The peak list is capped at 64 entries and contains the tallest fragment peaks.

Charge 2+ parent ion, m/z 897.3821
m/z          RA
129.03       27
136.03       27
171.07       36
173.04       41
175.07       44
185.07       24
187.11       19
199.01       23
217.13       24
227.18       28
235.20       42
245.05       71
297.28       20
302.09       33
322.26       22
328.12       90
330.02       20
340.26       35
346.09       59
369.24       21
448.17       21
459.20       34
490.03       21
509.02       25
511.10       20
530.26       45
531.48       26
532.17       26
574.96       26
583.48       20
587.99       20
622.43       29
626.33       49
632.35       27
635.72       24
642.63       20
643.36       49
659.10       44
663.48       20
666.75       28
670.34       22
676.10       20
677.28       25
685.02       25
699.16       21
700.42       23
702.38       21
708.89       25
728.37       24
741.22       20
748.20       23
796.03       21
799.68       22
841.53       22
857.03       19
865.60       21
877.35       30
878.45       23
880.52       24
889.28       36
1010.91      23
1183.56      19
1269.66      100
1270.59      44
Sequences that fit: {"DETVSDCS[+79.9663]PHIANIGR": "65%", "DETVS[+79.9663]DCSPHIANIGR": "20%", "DET[+79.9663]VSDCSPHIANIGR": "10%"}
Positional isomers that this scan does not fully resolve.
Protein: F-actin-capping protein subunit beta (Capzb, Q5XI32) | Location: 200-215 | Neutral mass: 1792.750 Da
Explained peaks, assuming the first: 175.07 y1+ | 217.13 a2+ | 245.05 b2+ | 328.12 b3-H2O+ | 346.09 b3+ | 459.20 y4+ | 530.26 y5+ | 532.17 b5+ | 626.33 y12-H3PO4++ or y6-NH3+ | 643.36 y6+ | 877.35 y8+

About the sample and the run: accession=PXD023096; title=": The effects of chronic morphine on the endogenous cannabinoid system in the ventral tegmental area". Sample species: Rattus norvegicus. Sample details: strain: Sprague Dawley; material: ventral tegmental area tissue; extract: RIPA lysate, SDS-PAGE in-gel trypsin digest. Data were collected on Orbitrap Fusion Lumos. Fragments were measured at unit resolution, so match them within 0.5 m/z.